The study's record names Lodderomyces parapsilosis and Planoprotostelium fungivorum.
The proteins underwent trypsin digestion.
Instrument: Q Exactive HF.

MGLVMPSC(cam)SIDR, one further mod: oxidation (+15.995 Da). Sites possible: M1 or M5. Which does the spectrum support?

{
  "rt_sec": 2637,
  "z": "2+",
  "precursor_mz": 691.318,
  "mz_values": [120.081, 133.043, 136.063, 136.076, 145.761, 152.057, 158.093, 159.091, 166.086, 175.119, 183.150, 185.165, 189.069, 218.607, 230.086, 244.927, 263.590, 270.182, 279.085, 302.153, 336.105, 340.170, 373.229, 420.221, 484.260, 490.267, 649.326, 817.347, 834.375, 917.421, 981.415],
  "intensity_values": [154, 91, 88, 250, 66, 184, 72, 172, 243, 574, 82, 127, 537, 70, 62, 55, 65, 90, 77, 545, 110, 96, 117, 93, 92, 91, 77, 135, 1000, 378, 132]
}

Localization to M5 is in line with b2 at 189.069, b3 at 302.153 and y8 at 981.415; localization to M1 is not. Site assignment: M5 (MGLVM(ox)PSC(cam)SIDR).

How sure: 99%
Interpreted peaks: imm C(cam) = 133.043, y1-NH3 = 158.093, y1 = 175.119, b2 = 189.069, GLV internal = 270.182, b3 = 302.153, b5-CH4SO = 484.260, y7-NH3 = 817.347, y7 = 834.375, y8 = 981.415